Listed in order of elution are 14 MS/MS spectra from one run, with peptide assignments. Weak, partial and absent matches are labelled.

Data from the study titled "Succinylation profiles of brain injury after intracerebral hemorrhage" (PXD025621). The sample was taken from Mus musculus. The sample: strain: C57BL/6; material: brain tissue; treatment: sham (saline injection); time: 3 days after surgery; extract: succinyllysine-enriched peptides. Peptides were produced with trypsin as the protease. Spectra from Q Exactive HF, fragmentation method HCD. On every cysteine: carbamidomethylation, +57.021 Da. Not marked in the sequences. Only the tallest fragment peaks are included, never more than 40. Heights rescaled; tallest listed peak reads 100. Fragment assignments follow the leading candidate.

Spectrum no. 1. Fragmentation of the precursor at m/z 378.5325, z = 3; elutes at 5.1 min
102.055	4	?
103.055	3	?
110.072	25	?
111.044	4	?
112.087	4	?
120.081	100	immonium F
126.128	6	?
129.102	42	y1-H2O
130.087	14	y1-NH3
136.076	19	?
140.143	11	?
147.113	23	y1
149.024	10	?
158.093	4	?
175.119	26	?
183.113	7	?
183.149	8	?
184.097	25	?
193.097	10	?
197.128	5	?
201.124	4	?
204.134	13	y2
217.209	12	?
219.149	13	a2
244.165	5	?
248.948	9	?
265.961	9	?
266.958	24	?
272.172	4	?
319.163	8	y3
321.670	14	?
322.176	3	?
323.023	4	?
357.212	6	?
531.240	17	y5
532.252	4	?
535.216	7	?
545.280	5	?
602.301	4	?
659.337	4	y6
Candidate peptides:
1. FVK[+100.0160]KPDDGK 80%
2. FVKK[+100.0160]PDDGK 15%
Too few site-determining ions to place the modification firmly.
Source protein: Lactoylglutathione lyase (Glo1, Q9CPU0)

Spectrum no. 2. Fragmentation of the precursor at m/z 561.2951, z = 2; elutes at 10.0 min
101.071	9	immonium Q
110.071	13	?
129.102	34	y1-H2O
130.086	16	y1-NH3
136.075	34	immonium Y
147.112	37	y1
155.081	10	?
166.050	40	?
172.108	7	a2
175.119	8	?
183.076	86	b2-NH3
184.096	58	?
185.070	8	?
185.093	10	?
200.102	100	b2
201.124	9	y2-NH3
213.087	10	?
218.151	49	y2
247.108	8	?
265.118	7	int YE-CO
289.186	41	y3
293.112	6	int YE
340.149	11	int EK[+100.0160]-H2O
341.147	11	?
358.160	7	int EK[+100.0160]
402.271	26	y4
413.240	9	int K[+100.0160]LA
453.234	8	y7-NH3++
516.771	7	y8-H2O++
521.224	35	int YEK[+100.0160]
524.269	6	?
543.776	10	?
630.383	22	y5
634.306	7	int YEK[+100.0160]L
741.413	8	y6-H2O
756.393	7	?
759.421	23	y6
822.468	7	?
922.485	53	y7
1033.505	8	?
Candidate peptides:
1. AQYEK[+100.0160]LAAK 99%
Intensity explained: 75% | Bonds covered: 7 of 8 | Source protein: Neurofilament light polypeptide (Nefl, P08551)

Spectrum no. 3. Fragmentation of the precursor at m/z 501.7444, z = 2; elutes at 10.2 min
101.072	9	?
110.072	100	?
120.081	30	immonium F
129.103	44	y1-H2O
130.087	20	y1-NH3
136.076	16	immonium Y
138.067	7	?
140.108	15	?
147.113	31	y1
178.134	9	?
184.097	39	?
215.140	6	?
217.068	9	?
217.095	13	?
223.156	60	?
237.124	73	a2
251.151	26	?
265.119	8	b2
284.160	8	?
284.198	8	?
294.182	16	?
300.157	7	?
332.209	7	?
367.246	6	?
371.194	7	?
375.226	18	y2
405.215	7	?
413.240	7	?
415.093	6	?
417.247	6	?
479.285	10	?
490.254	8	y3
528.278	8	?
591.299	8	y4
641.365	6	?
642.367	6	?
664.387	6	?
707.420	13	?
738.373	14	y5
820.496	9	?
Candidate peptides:
1. TYFTDK[+100.0160]K 99%
Intensity explained: 38% | Bonds covered: 5 of 6 | Source protein: Calnexin (Canx, P35564)

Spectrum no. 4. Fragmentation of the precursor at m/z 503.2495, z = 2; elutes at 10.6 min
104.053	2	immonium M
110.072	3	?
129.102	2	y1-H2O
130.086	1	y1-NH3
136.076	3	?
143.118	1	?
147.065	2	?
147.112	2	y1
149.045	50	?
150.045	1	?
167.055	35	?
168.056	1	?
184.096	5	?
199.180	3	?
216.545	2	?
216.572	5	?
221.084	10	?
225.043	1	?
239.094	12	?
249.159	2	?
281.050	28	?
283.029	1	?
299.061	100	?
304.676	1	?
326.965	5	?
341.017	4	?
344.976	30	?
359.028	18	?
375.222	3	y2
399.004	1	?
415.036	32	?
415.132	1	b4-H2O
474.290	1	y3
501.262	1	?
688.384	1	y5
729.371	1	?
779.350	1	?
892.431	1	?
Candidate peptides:
1. EGMDVVK[+100.0160]K 90%
Intensity explained: 3% | Bonds covered: 4 of 7 | Source protein: Peptidyl-prolyl cis-trans isomerase F, mitochondrial (Ppif, Q99KR7)

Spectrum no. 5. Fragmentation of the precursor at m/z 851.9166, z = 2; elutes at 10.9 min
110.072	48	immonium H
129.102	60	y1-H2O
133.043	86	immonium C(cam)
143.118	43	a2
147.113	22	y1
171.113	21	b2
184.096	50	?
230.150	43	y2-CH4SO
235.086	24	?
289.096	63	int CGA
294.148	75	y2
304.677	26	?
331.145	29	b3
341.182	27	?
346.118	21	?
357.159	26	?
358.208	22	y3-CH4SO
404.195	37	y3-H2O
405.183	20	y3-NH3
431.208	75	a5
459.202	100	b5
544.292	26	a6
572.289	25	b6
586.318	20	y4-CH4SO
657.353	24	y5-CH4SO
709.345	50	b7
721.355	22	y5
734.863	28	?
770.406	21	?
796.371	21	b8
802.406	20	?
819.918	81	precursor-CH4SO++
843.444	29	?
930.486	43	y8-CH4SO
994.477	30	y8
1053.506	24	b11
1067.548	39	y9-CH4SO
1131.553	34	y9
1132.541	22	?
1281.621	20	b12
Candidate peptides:
1. GLCGAIHSSVAK[+100.0160]QM[+15.9949]K 99%
Intensity explained: 80% | Bonds covered: 11 of 14 | Source protein: ATP synthase F(1) complex subunit gamma, mitochondrial (Atp5f1c, Q91VR2)

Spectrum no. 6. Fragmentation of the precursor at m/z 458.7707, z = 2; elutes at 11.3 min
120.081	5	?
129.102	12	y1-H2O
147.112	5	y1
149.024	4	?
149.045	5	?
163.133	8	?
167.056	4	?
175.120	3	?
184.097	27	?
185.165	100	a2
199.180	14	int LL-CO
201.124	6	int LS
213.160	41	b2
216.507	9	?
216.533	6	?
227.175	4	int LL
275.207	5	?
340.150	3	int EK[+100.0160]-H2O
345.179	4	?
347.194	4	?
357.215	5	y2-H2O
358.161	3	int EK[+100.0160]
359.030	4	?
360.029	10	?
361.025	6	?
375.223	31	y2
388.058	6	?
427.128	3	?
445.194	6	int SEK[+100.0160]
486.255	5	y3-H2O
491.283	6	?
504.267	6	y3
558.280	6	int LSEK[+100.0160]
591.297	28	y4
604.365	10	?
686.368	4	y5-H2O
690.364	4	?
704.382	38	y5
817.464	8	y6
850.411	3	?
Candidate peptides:
1. VLLSEK[+100.0160]K 99%
Intensity explained: 70% | Bonds covered: 6 of 6

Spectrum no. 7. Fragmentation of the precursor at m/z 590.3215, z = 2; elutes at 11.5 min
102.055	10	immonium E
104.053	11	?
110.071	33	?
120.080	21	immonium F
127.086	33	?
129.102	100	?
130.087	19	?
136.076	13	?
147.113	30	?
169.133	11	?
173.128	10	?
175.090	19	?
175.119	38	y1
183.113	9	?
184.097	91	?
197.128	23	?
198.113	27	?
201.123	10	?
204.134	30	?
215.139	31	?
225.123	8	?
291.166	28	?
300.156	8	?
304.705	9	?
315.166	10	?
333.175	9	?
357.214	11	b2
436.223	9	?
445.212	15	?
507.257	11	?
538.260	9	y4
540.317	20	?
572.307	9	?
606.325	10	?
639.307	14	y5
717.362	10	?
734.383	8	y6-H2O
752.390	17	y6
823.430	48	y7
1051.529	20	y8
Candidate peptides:
1. KK[+100.0160]ALTSFER 98%
Intensity explained: 23% | Bonds covered: 6 of 8 | Source protein: Trifunctional enzyme subunit alpha, mitochondrial (Hadha, Q8BMS1)

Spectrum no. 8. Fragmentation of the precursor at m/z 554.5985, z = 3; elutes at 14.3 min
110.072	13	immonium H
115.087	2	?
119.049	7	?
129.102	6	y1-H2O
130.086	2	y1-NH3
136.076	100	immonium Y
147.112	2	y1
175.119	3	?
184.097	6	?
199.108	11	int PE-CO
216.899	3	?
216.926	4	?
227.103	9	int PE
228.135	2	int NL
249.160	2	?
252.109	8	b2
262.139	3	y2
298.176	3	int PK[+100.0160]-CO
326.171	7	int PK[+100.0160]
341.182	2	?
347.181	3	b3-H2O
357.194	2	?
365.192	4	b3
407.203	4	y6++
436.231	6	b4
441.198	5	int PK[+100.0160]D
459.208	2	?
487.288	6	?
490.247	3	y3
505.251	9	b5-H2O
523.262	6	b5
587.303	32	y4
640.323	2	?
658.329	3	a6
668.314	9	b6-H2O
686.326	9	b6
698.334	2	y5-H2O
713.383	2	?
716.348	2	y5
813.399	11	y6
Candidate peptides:
1. HNLASYYPEPK[+100.0160]DK 99%
Intensity explained: 87% | Bonds covered: 11 of 12 | Source protein: NADP-dependent malic enzyme, mitochondrial (Me3, Q8BMF3)

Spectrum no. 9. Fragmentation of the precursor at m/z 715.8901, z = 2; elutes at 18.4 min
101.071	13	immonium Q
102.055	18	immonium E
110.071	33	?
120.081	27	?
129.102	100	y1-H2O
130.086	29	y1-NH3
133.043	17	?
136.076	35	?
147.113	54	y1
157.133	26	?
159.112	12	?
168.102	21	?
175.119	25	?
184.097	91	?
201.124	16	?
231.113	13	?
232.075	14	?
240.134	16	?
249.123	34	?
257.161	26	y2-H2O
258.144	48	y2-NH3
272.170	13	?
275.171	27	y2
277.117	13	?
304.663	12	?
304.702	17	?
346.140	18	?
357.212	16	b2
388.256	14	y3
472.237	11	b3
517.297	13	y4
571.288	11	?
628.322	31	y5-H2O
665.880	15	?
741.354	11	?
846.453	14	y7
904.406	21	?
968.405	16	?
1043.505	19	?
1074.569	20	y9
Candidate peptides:
1. KK[+100.0160]DLSLEEIQK 60%
2. K[+100.0160]KDLSLEEIQK 40%
Too few site-determining ions to place the modification firmly.

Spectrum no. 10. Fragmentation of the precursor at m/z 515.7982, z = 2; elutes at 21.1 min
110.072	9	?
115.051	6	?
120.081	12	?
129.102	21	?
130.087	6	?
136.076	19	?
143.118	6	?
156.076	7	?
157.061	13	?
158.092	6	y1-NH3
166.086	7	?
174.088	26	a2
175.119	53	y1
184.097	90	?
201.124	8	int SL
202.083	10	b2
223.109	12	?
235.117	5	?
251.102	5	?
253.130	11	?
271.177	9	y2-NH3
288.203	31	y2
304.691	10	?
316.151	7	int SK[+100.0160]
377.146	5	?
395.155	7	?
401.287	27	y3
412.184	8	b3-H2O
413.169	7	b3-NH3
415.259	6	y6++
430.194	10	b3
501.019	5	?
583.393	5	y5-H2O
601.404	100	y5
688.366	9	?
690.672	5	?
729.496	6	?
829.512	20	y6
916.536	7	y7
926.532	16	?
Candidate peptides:
1. NSK[+100.0160]SLLLR 99%
Intensity explained: 54% | Bonds covered: 6 of 7 | Source protein: Methylmalonyl-CoA mutase, mitochondrial (Mmut, P16332)

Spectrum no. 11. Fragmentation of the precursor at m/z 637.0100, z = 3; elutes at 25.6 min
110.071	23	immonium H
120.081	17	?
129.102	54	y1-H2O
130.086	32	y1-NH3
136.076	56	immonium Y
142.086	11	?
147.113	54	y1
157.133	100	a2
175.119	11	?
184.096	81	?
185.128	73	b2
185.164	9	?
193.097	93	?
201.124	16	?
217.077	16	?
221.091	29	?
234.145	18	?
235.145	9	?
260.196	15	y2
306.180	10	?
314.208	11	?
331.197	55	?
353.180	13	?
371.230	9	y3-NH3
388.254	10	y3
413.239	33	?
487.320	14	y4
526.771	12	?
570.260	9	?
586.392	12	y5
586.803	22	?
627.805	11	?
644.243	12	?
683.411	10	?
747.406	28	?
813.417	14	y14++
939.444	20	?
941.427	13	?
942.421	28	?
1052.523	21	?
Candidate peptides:
1. ALVYGNHGDPAK[+100.0160]VVQLK 90%
Intensity explained: 43% | Bonds covered: 7 of 16 | Source protein: Enoyl-[acyl-carrier-protein] reductase, mitochondrial (Mecr, Q9DCS3)

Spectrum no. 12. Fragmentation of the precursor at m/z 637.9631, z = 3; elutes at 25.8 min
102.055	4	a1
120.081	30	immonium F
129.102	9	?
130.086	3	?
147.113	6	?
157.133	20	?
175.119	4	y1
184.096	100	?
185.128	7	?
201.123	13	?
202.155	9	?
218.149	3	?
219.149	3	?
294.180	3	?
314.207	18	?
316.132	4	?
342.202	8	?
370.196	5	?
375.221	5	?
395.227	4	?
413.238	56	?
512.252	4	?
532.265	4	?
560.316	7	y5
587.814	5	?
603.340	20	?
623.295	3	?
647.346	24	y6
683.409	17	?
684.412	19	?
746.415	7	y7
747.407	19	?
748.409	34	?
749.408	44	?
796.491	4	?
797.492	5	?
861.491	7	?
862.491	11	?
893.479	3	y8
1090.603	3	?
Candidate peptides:
1. EDVK[+100.0160]SCAEFVSGSQLR 90%
Intensity explained: 14% | Bonds covered: 5 of 15 | Source protein: ATP synthase peripheral stalk subunit d, mitochondrial (Atp5pd, Q9DCX2)

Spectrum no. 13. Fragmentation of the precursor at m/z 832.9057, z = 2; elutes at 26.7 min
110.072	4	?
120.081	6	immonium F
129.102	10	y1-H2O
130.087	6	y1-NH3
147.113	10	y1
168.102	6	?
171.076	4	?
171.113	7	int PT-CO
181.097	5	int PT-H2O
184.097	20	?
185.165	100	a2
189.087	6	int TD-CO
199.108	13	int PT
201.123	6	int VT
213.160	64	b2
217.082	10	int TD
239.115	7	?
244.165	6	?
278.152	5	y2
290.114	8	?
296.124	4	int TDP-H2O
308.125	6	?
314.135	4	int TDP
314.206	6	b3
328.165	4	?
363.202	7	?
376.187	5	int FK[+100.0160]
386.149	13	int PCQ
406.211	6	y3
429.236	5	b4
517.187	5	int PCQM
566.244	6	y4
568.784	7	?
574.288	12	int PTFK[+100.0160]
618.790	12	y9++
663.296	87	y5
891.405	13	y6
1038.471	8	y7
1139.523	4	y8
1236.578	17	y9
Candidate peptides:
1. LVTDPTFK[+100.0160]PCQMK 99%
Intensity explained: 85% | Bonds covered: 11 of 12 | Source protein: Presequence protease, mitochondrial (Pitrm1, Q8K411)

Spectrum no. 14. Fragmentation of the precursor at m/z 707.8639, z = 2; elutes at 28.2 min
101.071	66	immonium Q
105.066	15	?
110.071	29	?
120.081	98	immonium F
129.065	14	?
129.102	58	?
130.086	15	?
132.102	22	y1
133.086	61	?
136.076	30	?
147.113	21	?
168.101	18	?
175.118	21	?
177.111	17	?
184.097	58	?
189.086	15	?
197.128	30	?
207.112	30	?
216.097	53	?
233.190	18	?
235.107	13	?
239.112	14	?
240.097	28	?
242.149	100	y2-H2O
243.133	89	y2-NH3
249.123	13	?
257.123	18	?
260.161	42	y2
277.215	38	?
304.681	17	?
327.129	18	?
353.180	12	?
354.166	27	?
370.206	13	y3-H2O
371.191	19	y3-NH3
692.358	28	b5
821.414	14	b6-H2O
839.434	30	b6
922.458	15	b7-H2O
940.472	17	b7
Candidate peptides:
1. KTK[+100.0160]SFFTSQQL 95%
Intensity explained: 44% | Bonds covered: 5 of 10 | Source protein: Ferrochelatase, mitochondrial (Fech, P22315)